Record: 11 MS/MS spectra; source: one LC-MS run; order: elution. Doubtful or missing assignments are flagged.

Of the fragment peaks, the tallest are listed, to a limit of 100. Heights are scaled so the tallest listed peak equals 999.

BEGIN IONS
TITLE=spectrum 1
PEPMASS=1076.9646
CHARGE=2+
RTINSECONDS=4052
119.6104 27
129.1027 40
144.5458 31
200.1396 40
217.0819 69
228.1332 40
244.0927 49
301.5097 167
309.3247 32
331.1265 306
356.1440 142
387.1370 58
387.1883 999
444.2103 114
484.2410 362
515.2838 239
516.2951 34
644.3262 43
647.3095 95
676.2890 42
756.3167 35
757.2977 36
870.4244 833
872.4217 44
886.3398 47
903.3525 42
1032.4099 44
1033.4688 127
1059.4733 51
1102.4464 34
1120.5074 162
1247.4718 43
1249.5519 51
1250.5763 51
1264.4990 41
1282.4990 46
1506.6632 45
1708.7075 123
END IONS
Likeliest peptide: SENLSDQEESYPEEKPPSS as its M+1 isotope (confidence 0.99)
Source protein: RAB, member of RAS onco family-like 2A (RABL2A, A0A8V0XNL0)
Neutral mass: 2151.915 Da (M+1 peak)
Assigned peaks: 387.1883 -> y4; 515.2838 -> y5; 644.3262 -> y6; 870.4244 -> y8; 1033.4688 -> y9; 1120.5074 -> y10; 1249.5519 -> y11; 1506.6632 -> y13; 1708.7075 -> y15; 217.0819 -> b2; 331.1265 -> b3; 444.2103 -> b4; 903.3525 -> b8; 1032.4099 -> b9; 1282.4990 -> b11; 756.3167 -> b7-18; 757.2977 -> b7-17; 886.3398 -> b8-17; 1264.4990 -> b11-18; 200.1396 -> int. NL-28; 228.1332 -> int. NL; 244.0927 -> int. EN; 356.1440 -> int. PEE; 484.2410 -> int. PEEK

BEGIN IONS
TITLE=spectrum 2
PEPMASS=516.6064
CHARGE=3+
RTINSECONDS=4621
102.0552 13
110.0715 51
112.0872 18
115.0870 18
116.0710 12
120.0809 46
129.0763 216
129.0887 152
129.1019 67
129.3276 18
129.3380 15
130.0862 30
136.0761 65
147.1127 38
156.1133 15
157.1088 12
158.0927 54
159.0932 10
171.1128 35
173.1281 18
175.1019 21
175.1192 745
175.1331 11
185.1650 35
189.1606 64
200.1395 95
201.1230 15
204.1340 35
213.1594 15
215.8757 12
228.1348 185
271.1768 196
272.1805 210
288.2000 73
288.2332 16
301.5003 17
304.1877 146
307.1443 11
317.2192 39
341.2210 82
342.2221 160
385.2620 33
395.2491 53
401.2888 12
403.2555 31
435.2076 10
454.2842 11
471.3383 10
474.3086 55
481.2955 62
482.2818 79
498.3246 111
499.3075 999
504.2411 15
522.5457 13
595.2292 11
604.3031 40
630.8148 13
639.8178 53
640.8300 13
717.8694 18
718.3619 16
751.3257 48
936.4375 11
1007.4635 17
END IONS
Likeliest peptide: LGVATVAK(+57.02)GVC(+57.02)GAC(+57.02)K (confidence 0.40)
Neutral mass: 1546.797 Da
Assigned peaks: 147.1127 -> y1; 307.1443 -> y2; 435.2076 -> y4; 595.2292 -> y5; 751.3257 -> y7; 936.4375 -> y8; 1007.4635 -> y9; 504.2411 -> y9^2+; 604.3031 -> y11^2+; 639.8178 -> y12^2+; 717.8694 -> y14^2+; 171.1128 -> b2; 341.2210 -> b4; 129.1019 -> y1-18; 130.0862 -> y1-17; 630.8148 -> y12-18^2+

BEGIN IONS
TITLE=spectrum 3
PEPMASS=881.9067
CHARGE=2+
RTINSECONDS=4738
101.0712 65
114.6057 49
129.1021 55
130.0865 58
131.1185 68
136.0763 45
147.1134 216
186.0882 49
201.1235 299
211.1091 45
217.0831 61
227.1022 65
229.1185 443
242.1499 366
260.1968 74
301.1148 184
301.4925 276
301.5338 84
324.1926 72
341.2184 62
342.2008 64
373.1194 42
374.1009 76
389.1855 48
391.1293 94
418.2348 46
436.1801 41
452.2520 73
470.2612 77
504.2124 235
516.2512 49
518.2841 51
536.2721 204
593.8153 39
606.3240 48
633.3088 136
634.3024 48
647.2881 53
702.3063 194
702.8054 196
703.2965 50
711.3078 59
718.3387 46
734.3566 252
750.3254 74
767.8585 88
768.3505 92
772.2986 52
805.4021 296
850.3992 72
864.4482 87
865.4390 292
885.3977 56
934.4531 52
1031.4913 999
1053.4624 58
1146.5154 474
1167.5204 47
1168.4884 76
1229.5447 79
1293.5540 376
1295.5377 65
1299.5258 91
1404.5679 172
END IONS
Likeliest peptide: EVLQM(+15.99)DPEATDEEIK (confidence 0.99)
Precursor error: +0.6 ppm
Source protein: DnaJ homolog subfamily C member 8 (DNAJC8, F1ND15)
Neutral mass: 1761.799 Da
Assigned peaks: 147.1134 -> y1; 260.1968 -> y2; 518.2841 -> y4; 633.3088 -> y5; 734.3566 -> y6; 805.4021 -> y7; 1031.4913 -> y9; 516.2512 -> y9^2+; 1146.5154 -> y10; 1293.5540 -> y11; 647.2881 -> y11^2+; 711.3078 -> y12^2+; 767.8585 -> y13^2+; 229.1185 -> b2; 342.2008 -> b3; 470.2612 -> b4; 129.1021 -> y1-18; 130.0865 -> y1-17; 1404.5679 -> y12-17; 702.3063 -> y12-18^2+; 702.8054 -> y12-17^2+; 211.1091 -> b2-18; 324.1926 -> b3-18; 452.2520 -> b4-18; 201.1235 -> a2; 217.0831 -> int. TD; 227.1022 -> int. PE; 242.1499 -> int. LQ; 341.2184 -> int. VLQ; 389.1855 -> int. LQM(+15.99); 391.1293 -> int. QM(+15.99)D; 504.2124 -> int. LQM(+15.99)D; 101.0712 -> imm(Q)

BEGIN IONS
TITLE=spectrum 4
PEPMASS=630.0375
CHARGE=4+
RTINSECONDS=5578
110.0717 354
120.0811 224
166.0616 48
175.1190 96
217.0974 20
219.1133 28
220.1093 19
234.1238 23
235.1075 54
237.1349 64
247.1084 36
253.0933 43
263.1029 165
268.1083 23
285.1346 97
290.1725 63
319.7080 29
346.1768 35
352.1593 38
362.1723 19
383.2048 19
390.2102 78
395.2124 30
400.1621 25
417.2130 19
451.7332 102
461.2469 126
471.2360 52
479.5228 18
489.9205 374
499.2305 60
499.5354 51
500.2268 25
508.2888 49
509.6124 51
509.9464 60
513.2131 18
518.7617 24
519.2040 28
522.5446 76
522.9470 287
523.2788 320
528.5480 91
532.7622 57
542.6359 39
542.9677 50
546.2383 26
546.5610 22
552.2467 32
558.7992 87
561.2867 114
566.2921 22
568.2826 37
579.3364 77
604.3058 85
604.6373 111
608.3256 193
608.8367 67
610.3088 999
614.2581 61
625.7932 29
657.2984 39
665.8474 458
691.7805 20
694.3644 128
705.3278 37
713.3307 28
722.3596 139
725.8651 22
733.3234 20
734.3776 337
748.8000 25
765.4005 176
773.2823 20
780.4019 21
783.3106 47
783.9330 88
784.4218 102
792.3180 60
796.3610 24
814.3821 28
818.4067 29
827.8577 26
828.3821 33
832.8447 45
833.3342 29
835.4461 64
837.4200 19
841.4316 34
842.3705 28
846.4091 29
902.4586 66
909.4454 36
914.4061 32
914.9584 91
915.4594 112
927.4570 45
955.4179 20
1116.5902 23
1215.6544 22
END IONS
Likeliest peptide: FHDNSGDTFHSHNSVLNFATNR (confidence 0.99)
Precursor error: -0.3 ppm
Source protein: Nucleoporin 210 (NUP210, A0A8V1A6M1)
Neutral mass: 2516.121 Da
Assigned peaks: 175.1190 -> y1; 390.2102 -> y3; 461.2469 -> y4; 722.3596 -> y6; 835.4461 -> y7; 285.1346 -> b2; 400.1621 -> b3; 773.2823 -> b7; 691.7805 -> b12^2+; 748.8000 -> b13^2+; 499.5354 -> b13^3+; 792.3180 -> b14^2+; 528.5480 -> b14^3+; 955.4179 -> b17^2+; 705.3278 -> y6-17; 783.3106 -> b14-18^2+; 832.8447 -> b15-18^2+; 833.3342 -> b15-17^2+; 110.0717 -> imm(H); 120.0811 -> imm(F)

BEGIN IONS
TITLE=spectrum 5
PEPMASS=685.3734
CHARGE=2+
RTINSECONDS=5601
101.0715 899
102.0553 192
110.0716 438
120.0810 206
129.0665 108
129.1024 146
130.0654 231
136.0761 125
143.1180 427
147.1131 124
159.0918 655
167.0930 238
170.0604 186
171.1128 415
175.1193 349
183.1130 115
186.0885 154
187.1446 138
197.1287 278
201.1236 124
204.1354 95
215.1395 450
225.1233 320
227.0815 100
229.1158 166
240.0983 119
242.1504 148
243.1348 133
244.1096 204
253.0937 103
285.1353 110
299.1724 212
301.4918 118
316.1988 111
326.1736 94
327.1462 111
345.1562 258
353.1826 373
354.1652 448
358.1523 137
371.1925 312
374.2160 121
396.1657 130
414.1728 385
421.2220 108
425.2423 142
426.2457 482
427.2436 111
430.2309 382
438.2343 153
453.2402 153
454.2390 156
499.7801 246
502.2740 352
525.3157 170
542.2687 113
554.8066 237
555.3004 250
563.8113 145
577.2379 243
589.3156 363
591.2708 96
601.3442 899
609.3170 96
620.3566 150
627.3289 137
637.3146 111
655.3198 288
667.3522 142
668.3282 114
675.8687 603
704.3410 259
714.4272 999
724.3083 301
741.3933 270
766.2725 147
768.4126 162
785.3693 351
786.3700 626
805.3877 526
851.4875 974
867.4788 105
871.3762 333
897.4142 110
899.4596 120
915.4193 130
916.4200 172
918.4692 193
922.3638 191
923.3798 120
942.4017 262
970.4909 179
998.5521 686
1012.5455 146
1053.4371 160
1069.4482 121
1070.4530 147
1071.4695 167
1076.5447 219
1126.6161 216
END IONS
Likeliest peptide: ELQFHIVQQAR as its M+1 isotope (confidence 0.99)
Source protein: Small nuclear ribonucleoprotein U11/U12 subunit 48 (SNRNP48, A0A8V0X3T4)
Neutral mass: 1368.732 Da (M+1 peak)
Assigned peaks: 175.1193 -> y1; 374.2160 -> y3; 502.2740 -> y4; 601.3442 -> y5; 714.4272 -> y6; 851.4875 -> y7; 426.2457 -> y7^2+; 998.5521 -> y8; 499.7801 -> y8^2+; 1126.6161 -> y9; 563.8113 -> y9^2+; 620.3566 -> y10^2+; 243.1348 -> b2; 371.1925 -> b3; 655.3198 -> b5; 768.4126 -> b6; 867.4788 -> b7; 555.3004 -> y9-17^2+; 225.1233 -> b2-18; 353.1826 -> b3-18; 354.1652 -> b3-17; 637.3146 -> b5-18; 102.0553 -> a1; 215.1395 -> a2; 627.3289 -> a5; 675.8687 -> p-18^2+; 242.1504 -> int. LQ; 285.1353 -> int. FH; 101.0715 -> imm(Q); 110.0716 -> imm(H); 120.0810 -> imm(F)

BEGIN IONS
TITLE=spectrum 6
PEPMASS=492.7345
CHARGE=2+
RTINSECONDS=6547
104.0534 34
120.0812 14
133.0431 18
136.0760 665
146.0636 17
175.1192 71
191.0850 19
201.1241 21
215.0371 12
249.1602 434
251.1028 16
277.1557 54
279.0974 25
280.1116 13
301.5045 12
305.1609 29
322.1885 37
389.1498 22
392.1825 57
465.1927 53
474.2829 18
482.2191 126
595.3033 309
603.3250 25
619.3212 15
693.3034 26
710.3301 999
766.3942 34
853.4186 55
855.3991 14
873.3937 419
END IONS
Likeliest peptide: MSYELWR (confidence 0.85); else M(+15.99)LELC(+57.02)FR (confidence 0.10)
Precursor error: +1.0 ppm
Neutral mass: 983.454 Da
Assigned peaks, assuming the first: 175.1192 -> y1; 474.2829 -> y3; 603.3250 -> y4; 766.3942 -> y5; 853.4186 -> y6; 191.0850 -> a2; 104.0534 -> imm(M); 136.0760 -> imm(Y)

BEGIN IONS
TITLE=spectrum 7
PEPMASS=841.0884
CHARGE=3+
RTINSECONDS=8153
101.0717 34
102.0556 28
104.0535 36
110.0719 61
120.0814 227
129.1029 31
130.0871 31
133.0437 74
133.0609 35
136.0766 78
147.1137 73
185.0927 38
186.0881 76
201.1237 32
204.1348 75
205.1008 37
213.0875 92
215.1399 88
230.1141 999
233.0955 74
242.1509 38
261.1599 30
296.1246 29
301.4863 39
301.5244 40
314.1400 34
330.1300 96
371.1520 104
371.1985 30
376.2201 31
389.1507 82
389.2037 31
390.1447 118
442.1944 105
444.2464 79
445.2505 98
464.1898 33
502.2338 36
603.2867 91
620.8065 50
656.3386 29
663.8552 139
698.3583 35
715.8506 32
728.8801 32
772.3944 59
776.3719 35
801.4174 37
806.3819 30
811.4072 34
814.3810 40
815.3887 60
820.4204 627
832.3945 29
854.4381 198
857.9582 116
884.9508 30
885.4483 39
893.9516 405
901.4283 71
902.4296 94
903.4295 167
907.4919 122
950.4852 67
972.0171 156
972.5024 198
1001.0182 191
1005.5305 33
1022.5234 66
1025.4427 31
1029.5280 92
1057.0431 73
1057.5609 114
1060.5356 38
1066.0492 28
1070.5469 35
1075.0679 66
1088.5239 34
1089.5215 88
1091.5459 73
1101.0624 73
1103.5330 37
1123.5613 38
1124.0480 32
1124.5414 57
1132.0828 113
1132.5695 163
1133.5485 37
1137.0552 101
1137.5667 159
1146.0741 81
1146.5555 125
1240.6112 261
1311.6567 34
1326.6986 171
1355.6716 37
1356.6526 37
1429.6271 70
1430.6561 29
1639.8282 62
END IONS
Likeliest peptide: MTSSITIFPSEPTVPRPSTDTAGK as its M+1 isotope (confidence 0.90)
Source protein: Leucine zipper protein 1 (LUZP1, A0A8V0YPS1)
Neutral mass: 2520.243 Da (M+1 peak)
Assigned peaks: 147.1137 -> y1; 204.1348 -> y2; 376.2201 -> y4; 776.3719 -> y8; 1029.5280 -> y10; 1326.6986 -> y13; 663.8552 -> y13^2+; 1639.8282 -> y16; 820.4204 -> y16^2+; 893.9516 -> y17^2+; 950.4852 -> y18^2+; 1001.0182 -> y19^2+; 1057.5609 -> y20^2+; 1101.0624 -> y21^2+; 233.0955 -> b2; 1123.5613 -> b21^2+; 129.1029 -> y1-18; 130.0871 -> y1-17; 811.4072 -> y16-18^2+; 884.9508 -> y17-18^2+; 885.4483 -> y17-17^2+; 389.1507 -> b4-18; 502.2338 -> b5-18; 603.2867 -> b6-18; 205.1008 -> a2; 230.1141 -> int. TAG; 389.2037 -> int. TSSI; 102.0556 -> imm(E); 104.0535 -> imm(M); 120.0814 -> imm(F)

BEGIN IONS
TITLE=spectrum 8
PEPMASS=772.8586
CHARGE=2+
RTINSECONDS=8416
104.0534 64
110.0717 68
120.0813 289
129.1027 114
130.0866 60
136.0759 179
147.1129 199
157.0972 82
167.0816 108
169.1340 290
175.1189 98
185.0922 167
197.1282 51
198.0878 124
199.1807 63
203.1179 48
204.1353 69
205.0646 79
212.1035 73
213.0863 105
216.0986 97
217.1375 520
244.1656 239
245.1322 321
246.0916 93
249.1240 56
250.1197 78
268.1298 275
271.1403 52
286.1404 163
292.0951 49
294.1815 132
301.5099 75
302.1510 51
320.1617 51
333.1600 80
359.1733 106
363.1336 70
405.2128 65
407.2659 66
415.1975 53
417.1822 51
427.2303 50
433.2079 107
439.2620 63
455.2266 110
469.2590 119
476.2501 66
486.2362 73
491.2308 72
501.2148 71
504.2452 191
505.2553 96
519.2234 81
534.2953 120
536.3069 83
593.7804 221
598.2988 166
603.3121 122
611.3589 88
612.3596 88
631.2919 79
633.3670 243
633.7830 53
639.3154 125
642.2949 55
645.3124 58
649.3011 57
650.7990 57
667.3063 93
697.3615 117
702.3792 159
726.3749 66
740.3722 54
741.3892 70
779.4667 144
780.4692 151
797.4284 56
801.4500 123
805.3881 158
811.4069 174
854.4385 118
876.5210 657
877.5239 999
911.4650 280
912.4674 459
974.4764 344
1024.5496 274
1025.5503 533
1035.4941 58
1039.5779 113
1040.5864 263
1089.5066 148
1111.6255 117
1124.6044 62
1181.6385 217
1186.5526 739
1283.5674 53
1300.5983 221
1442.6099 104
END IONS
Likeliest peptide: IMNPDYNVEFFR (confidence 0.90)
Precursor error: -6.7 ppm
Neutral mass: 1543.703 Da
Assigned peaks: 175.1189 -> y1; 469.2590 -> y3; 598.2988 -> y4; 697.3615 -> y5; 811.4069 -> y6; 974.4764 -> y7; 1089.5066 -> y8; 1186.5526 -> y9; 593.7804 -> y9^2+; 1300.5983 -> y10; 650.7990 -> y10^2+; 245.1322 -> b2; 359.1733 -> b3; 1283.5674 -> y10-17; 642.2949 -> y10-17^2+; 217.1375 -> a2; 104.0534 -> imm(M); 120.0813 -> imm(F); 136.0759 -> imm(Y)

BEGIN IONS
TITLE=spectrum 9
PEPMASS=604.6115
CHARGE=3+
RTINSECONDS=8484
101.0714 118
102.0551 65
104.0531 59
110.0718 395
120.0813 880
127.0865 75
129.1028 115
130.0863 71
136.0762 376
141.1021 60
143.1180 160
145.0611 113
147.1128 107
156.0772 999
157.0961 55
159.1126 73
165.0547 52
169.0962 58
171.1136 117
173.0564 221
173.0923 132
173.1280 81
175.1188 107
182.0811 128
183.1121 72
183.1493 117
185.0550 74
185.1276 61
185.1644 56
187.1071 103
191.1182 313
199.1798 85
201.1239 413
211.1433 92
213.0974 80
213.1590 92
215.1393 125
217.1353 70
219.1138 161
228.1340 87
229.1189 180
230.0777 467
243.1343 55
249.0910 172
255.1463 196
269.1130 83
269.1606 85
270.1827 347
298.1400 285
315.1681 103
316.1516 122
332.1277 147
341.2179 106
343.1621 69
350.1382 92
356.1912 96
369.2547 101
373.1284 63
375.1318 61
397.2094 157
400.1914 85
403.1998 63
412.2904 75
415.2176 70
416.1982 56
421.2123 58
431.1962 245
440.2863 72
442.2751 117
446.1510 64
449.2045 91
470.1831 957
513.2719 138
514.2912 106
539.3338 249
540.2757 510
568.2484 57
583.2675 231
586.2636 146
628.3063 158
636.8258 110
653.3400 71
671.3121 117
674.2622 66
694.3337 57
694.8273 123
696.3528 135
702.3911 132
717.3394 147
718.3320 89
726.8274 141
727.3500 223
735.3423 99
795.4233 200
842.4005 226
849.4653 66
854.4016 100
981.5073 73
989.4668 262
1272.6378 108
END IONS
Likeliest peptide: DGGLQNMELHGMIM(+15.99)LH (confidence 0.90); else DGGLQNMELHGM(+15.99)IMLH (confidence 0.10)
Precursor error: -2.1 ppm
Source protein: Coatomer subunit delta (ARCN1, Q5ZL57)
Neutral mass: 1810.813 Da
Assigned peaks, assuming the first: 156.0772 -> y1; 269.1606 -> y2; 416.1982 -> y3; 717.3394 -> y6; 854.4016 -> y7; 671.3121 -> y11^2+; 735.3423 -> y12^2+; 173.0564 -> b2; 230.0777 -> b3; 343.1621 -> b4; 726.8274 -> y12-17^2+; 568.2484 -> b11-17^2+; 145.0611 -> a2; 315.1681 -> a4; 101.0714 -> imm(Q); 102.0551 -> imm(E); 104.0531 -> imm(M); 110.0718 -> imm(H)

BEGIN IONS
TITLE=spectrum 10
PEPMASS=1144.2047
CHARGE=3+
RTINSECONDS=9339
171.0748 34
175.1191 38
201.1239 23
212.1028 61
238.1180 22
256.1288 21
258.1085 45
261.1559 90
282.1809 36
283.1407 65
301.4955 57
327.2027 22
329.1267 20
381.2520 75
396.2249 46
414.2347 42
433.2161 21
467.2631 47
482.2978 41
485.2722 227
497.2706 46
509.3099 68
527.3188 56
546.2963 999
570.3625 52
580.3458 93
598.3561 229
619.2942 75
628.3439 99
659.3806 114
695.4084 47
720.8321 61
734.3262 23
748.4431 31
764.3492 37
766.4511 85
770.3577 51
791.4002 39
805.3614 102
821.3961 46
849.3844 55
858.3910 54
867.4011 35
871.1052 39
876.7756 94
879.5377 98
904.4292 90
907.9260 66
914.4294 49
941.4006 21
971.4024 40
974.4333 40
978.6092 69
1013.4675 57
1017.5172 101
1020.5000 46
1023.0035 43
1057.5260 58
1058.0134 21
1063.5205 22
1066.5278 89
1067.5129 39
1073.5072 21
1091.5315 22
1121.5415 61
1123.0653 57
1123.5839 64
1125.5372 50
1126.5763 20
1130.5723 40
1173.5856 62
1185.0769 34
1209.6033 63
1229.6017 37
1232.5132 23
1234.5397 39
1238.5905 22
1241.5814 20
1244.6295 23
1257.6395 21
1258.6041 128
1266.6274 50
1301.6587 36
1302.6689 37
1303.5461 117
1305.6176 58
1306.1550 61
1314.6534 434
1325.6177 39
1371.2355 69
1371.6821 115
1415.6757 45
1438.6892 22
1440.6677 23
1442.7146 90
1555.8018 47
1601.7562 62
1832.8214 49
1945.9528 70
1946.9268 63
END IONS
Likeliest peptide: FGSHGEGNGQFNAPTGVAVDANGNIIVADWGNSR as its M+2 isotope (confidence 0.90)
Source protein: RING-type E3 ubiquitin transferase (TRIM3, A0A8V0X2Y8)
Neutral mass: 3429.592 Da (M+2 peak)
Assigned peaks: 175.1191 -> y1; 433.2161 -> y4; 619.2942 -> y5; 734.3262 -> y6; 805.3614 -> y7; 904.4292 -> y8; 1017.5172 -> y9; 1244.6295 -> y11; 1301.6587 -> y12; 1415.6757 -> y13; 1601.7562 -> y15; 1063.5205 -> y21^2+; 1229.6017 -> y24^2+; 971.4024 -> b10; 1232.5132 -> b12; 1303.5461 -> b13; 914.4294 -> b19^2+; 1302.6689 -> y12 iso1

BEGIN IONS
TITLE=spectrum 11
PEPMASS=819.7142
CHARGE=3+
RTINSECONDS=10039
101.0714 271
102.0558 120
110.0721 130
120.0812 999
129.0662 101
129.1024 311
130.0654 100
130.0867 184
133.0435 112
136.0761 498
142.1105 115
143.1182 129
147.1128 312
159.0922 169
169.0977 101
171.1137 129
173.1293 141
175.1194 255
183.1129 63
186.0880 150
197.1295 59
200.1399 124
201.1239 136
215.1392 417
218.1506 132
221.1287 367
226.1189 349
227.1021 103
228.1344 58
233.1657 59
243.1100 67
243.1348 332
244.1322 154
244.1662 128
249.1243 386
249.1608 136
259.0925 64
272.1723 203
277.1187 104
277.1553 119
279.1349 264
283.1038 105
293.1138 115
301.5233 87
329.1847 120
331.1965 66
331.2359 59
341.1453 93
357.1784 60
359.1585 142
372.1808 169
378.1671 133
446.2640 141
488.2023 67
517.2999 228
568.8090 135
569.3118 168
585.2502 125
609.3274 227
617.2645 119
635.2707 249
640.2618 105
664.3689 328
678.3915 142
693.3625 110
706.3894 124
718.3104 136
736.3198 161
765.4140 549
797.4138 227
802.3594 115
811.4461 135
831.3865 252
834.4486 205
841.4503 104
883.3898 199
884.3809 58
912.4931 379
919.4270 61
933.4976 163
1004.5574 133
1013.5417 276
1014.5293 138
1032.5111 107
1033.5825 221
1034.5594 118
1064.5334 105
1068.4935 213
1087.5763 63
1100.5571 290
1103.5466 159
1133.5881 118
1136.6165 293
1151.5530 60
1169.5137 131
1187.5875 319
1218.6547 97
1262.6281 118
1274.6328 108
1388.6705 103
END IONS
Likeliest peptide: DKDEFTFGQNSSSTFTFADLAK as its M+1 isotope (confidence 0.99)
Source protein: E3 SUMO-protein ligase RanBP2 (LOC776067, A0A8V0YKW9)
Neutral mass: 2456.121 Da (M+1 peak)
Assigned peaks: 147.1128 -> y1; 218.1506 -> y2; 331.2359 -> y3; 446.2640 -> y4; 517.2999 -> y5; 664.3689 -> y6; 765.4140 -> y7; 912.4931 -> y8; 1013.5417 -> y9; 1100.5571 -> y10; 1187.5875 -> y11; 1274.6328 -> y12; 1388.6705 -> y13; 244.1322 -> b2; 359.1585 -> b3; 488.2023 -> b4; 635.2707 -> b5; 736.3198 -> b6; 883.3898 -> b7; 129.1024 -> y1-18; 130.0867 -> y1-17; 200.1399 -> y2-18; 201.1239 -> y2-17; 226.1189 -> b2-18; 227.1021 -> b2-17; 341.1453 -> b3-18; 617.2645 -> b5-18; 718.3104 -> b6-18; 378.1671 -> int. EFT; 101.0714 -> imm(Q); 102.0558 -> imm(E); 120.0812 -> imm(F)

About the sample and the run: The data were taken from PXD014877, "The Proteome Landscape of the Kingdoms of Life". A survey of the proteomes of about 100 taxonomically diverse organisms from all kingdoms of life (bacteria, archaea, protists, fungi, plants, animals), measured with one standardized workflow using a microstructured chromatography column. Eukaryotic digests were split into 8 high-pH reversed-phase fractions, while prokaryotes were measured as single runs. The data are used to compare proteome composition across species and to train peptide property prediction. Experimental condition: organism: Gallus gallus; fraction: high-pH fraction 7. Digestion protease: trypsin. MS2 spectra: HCD, acquired on Q Exactive.